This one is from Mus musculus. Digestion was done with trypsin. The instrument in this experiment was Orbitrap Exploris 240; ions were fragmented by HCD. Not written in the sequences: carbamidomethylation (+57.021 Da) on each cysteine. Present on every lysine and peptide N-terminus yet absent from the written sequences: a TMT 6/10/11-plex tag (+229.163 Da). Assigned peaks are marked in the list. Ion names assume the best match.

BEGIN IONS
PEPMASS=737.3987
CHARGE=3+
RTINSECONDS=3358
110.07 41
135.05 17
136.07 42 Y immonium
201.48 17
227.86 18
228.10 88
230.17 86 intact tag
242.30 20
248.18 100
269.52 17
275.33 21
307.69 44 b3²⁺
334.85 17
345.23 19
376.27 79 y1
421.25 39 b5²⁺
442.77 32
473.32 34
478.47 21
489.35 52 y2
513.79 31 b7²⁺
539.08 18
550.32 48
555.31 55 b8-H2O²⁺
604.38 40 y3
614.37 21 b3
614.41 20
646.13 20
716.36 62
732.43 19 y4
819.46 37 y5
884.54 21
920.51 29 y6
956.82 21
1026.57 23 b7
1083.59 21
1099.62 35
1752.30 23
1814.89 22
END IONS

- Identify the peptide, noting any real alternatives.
  RLDINANTYTSQDLK - 0.99

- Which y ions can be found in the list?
  y1, y2, y3, y4, y5 and y6.